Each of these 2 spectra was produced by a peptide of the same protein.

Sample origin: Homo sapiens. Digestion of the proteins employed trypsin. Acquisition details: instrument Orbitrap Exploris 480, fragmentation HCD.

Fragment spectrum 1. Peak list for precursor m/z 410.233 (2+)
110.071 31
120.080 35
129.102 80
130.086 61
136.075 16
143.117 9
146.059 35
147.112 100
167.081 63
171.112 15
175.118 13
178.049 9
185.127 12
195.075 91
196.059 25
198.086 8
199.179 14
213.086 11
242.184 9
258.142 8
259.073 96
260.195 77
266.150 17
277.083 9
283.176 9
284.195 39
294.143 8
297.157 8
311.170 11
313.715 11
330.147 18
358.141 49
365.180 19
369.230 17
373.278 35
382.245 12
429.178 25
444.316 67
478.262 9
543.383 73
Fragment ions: y(1)-H2O = 129.10; y(1)-NH3 = 130.09; int VA-CO = 143.12; y(1) = 147.11; int VA = 171.11; int AL = 185.13; b(2)-CH4SO = 213.09; y(2)-H2O = 242.18; b(2)-H2O = 259.07; y(2) = 260.20; b(2) = 277.08; int VAL = 284.20; b(3)-H2O = 358.14; y(3) = 373.28; b(4)-H2O = 429.18; y(4) = 444.32; y(5) = 543.38
Best candidate: EM(ox)VALLK
Est. probability: 99%
Other contenders: n/a

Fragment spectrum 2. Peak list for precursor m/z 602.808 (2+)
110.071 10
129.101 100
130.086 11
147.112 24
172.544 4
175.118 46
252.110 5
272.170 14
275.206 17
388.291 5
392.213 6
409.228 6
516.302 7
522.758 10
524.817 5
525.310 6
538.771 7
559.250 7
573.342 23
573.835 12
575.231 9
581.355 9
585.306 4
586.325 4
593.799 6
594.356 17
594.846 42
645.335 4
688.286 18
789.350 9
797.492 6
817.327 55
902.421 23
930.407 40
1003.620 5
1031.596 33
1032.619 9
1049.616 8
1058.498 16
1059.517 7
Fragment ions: y(1)-H2O = 129.10; y(1)-NH3 = 130.09; y(1) = 147.11; y(2) = 275.21; y(3) = 388.29; b(5) = 559.25; precursor-H2O++ = 593.80; b(6) = 688.29; b(7) = 817.33; a(8) = 902.42; b(8) = 930.41; b(9) = 1058.50
Best candidate: RDASEEELKK
Est. probability: 99%
Other contenders: n/a

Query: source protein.
DnaJ homolog subfamily C member 21 (DNAJC21, Q5F1R6).

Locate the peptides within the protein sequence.
RDASEEELKK (12-21), EMVALLK (340-346).

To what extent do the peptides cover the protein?
They cover 17 of 531 residues (3%).